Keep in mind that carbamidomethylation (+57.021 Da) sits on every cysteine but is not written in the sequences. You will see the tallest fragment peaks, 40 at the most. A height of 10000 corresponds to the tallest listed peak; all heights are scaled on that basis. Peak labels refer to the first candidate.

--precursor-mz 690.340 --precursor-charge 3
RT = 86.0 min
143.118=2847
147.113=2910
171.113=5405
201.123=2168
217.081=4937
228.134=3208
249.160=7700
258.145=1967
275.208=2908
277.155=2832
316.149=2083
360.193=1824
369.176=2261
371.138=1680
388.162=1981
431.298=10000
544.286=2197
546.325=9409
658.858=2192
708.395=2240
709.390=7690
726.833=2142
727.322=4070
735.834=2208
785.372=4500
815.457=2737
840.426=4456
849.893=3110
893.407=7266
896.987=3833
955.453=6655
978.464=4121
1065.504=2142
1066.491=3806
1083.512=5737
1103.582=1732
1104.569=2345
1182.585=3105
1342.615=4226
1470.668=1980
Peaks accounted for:
mz,ion
147.113,y1
275.208,y2
431.298,y4
546.325,y5
709.390,y6
840.426,y7
955.453,y8
1083.512,y9
1182.585,y10
1342.615,y11
1470.668,y12
735.834,y12 2+
785.372,y13 2+
849.893,y14 2+
893.407,y15 2+
978.464,y17 2+
171.113,b2
1065.504,y9-H2O
1066.491,y9-NH3
726.833,y12-H2O 2+
727.322,y12-NH3 2+
143.118,a2
201.123,int LS
217.081,int SE
228.134,int VQ
258.145,int GLS
316.149,int SEV
388.162,int VQC
Ranking:
  LGLSEVQCVQDMYN(deam)GVKK - 0.99
Formula: C88H145N23O30S2
Cleavages seen: 16 of 17
Observed mass: 2067.998 Da
Stretches of unproven order: G15-V16

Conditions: Species of origin: Nematostella vectensis. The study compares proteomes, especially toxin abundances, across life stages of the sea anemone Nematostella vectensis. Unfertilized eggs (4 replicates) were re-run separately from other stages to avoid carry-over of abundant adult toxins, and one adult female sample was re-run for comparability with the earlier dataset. Digestion protease: trypsin. Measured on Q Exactive (HCD).